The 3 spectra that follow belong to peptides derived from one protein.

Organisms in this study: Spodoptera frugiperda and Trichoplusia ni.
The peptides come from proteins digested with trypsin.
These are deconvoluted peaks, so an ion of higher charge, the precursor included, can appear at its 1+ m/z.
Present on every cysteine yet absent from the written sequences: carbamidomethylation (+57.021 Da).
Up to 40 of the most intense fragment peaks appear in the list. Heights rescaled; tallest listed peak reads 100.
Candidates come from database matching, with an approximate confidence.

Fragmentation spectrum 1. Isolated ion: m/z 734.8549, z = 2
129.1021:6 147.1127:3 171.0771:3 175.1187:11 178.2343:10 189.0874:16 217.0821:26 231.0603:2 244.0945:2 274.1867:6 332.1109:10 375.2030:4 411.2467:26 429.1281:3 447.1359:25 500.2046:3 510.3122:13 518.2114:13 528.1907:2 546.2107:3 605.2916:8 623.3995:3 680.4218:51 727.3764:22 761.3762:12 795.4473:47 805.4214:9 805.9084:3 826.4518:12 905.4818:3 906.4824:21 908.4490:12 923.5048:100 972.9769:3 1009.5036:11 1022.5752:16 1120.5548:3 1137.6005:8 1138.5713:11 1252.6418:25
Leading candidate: SEDDVQDGLVHVR, 0.99
Identified fragments: 175.1187 is y1; 189.0874 is a2; 217.0821 is b2; 231.0603 is int DD; 244.0945 is int QD; 274.1867 is y2; 332.1109 is b3; 411.2467 is y3; 429.1281 is b4-H2O; 447.1359 is b4; 510.3122 is y4; 518.2114 is a5; 528.1907 is b5-H2O; 546.2107 is b5; 623.3995 is y5; 680.4218 is y6; 795.4473 is y7; 906.4824 is y8-NH3; 923.5048 is y8; 1022.5752 is y9; 1137.6005 is y10; 1252.6418 is y11

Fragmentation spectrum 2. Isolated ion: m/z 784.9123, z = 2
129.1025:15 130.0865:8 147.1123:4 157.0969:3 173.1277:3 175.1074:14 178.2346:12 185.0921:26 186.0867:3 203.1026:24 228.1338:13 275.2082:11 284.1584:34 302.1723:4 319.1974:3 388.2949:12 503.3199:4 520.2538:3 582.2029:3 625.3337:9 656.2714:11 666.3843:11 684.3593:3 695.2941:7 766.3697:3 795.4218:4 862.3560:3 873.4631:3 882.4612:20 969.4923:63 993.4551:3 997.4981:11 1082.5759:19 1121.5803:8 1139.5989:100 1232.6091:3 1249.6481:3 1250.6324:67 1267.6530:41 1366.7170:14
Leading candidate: TTVQGLSSEYDLKK, 0.99
Identified fragments: 129.1025 is y1-H2O; 130.0865 is y1-NH3; 147.1123 is y1; 175.1074 is a2; 185.0921 is b2-H2O; 186.0867 is int QG; 203.1026 is b2; 228.1338 is int VQ; 275.2082 is y2; 284.1584 is b3-H2O; 302.1723 is b3; 388.2949 is y3; 503.3199 is y4; 625.3337 is y11-H2O^2+; 666.3843 is y5; 795.4218 is y6; 882.4612 is y7; 969.4923 is y8; 1082.5759 is y9; 1121.5803 is y10-H2O; 1139.5989 is y10; 1249.6481 is y11-H2O; 1250.6324 is y11-NH3; 1267.6530 is y11; 1366.7170 is y12

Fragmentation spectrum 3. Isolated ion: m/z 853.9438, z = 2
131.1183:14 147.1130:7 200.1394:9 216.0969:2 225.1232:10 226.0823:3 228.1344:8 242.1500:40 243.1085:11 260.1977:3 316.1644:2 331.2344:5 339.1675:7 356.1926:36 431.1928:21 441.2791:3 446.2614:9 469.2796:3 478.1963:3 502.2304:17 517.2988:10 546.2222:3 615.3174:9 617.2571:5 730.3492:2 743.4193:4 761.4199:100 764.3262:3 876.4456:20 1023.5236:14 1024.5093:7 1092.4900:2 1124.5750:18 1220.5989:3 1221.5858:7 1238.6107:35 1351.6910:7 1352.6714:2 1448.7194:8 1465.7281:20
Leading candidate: IQNLNTFDPFADAIK, 0.99
Identified fragments: 147.1130 is y1; 200.1394 is int NL-CO; 216.0969 is int NT; 225.1232 is b2-NH3; 228.1344 is int NL; 242.1500 is b2; 243.1085 is int QN; 260.1977 is y2; 316.1644 is int PFA; 331.2344 is y3; 339.1675 is b3-NH3; 356.1926 is b3; 431.1928 is int DPFA; 441.2791 is a4; 446.2614 is y4; 469.2796 is b4; 478.1963 is int NTFD; 502.2304 is int PFADA; 517.2988 is y5; 615.3174 is int PFADAI; 743.4193 is y7-H2O; 761.4199 is y7; 876.4456 is y8; 1023.5236 is y9; 1124.5750 is y10; 1220.5989 is y11-H2O; 1221.5858 is y11-NH3; 1238.6107 is y11; 1351.6910 is y12; 1448.7194 is y13-NH3; 1465.7281 is y13

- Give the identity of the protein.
  Eukaryotic translation initiation factor eIF1 (LOC118278568, A0A2H1W5E9, Spodoptera frugiperda).

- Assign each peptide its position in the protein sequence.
  IQNLNTFDPFADAIK (3-17), SEDDVQDGLVHVR (19-31), TTVQGLSSEYDLKK (42-55).

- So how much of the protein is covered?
  42 of the 110 residues, or 38%.